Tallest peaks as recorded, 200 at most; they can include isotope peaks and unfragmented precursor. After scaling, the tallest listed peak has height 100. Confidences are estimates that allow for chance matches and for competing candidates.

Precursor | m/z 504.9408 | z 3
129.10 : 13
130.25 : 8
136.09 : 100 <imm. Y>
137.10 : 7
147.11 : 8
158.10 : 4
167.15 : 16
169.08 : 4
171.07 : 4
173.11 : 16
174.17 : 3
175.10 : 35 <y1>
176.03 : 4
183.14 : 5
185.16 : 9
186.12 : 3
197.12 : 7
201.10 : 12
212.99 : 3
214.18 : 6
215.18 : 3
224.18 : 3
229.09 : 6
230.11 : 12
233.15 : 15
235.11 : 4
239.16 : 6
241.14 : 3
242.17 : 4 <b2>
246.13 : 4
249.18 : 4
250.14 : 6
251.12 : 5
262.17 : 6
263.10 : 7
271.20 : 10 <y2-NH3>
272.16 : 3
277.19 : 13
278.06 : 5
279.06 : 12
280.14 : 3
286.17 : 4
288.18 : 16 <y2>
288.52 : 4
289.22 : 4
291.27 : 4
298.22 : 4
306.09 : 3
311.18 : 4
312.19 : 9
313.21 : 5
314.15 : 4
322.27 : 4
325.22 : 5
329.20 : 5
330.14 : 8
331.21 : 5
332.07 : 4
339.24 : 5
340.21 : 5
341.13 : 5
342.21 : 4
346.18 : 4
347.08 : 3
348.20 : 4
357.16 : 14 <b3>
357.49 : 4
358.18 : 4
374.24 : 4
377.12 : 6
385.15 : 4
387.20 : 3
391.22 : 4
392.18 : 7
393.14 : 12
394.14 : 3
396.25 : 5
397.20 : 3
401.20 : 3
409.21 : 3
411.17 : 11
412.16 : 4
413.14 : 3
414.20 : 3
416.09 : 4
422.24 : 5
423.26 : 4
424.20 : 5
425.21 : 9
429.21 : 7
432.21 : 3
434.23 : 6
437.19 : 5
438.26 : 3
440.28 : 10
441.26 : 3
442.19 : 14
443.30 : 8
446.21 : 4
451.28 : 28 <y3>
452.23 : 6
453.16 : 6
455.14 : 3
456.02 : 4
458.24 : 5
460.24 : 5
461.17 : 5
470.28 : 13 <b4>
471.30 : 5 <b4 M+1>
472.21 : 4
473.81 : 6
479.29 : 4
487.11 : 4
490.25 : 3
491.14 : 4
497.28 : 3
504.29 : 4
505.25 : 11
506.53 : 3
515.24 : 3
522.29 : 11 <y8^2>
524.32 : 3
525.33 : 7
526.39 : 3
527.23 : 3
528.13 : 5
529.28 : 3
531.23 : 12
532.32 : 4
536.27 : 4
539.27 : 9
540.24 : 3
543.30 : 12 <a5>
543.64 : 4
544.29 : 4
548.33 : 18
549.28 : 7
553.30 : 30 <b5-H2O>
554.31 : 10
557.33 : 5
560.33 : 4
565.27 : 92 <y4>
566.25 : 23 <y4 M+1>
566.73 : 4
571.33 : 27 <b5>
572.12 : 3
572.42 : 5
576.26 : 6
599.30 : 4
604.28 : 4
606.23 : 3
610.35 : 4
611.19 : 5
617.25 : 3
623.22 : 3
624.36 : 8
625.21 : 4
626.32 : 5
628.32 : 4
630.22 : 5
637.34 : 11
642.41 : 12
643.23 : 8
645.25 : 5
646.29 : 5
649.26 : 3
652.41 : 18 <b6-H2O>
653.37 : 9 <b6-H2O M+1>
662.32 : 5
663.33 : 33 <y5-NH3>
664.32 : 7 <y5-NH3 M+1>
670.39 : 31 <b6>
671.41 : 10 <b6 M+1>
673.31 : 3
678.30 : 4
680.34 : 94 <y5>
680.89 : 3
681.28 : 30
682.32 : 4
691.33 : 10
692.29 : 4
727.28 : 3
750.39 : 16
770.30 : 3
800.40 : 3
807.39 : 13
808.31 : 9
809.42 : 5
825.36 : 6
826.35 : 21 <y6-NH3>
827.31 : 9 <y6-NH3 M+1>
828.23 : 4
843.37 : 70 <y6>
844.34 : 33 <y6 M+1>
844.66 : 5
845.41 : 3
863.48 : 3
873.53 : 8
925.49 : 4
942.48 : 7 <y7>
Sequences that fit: {"KIDLTVYDNYIR": "confident, 99%"}
Modifications: none | Theoretical neutral mass: 1511.7984 Da | Mass error: +1.4 ppm | Matched intensity: 43% | From protein: NAD-dependent epimerase/dehydratase (Tery_2262, Q112T4) | Position in protein: 38-49 | Protein's organism: Trichodesmium erythraeum | Observed mass: 1511.801 Da

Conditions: Organism of origin: Trichodesmium erythraeum IMS101. Conditions of this sample: strain: IMS101. Proteolysis was carried out with trypsin. Instrument | Orbitrap Fusion. The fragment scans are low resolution (about ±0.5 m/z).